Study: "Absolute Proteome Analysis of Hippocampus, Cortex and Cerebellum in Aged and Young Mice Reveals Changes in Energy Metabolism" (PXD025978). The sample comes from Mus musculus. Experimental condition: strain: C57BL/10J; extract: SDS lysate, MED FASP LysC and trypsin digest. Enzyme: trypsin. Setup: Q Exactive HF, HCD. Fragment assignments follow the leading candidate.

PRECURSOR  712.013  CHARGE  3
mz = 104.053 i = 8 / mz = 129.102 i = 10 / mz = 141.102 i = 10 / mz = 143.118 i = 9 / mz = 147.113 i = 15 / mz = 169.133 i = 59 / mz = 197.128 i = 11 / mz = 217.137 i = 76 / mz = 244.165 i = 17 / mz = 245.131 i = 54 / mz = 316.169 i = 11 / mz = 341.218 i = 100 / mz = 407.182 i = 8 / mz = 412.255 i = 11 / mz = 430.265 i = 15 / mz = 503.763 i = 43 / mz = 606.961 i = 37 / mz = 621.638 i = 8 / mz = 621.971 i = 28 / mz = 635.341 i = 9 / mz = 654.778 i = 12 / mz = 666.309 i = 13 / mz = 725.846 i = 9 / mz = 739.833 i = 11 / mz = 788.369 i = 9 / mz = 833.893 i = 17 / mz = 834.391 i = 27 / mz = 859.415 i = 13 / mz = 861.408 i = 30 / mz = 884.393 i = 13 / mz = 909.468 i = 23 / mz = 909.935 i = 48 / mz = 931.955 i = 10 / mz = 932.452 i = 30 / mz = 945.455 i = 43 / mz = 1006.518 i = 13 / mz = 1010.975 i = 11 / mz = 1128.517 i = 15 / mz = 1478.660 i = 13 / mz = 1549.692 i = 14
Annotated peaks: [(104.05, "Imm-M"), (129.10, "y(1)-18"), (147.11, "y(1)"), (217.14, "a(2)"), (244.17, "y(2)"), (245.13, "b(2)"), (316.17, "b(3)"), (341.22, "y(3)"), (412.26, "y(4)"), (503.76, "y(10)^2"), (606.96, "y(17)^3"), (861.41, "y(16)^2"), (909.47, "y(9)"), (909.94, "y(17)^2"), (945.46, "y(18)^2"), (1006.52, "y(10)"), (1010.98, "y(19)^2"), (1128.52, "b(10)")]
Top hit: IMAPPERDMSPPEGDVAPPK
Conf.: very strong, 99%
Share of listed intensity explained: 62%
Backbone bonds with an ion: 10 of 19
Protein match: Capping protein inhibiting regulator of actin like (Cracdl, E9Q3M9)
Protein's organism: Mus musculus
Observed mass: 2133.017 Da
Order not fixed by the main ion series: P5-S10, P12-V16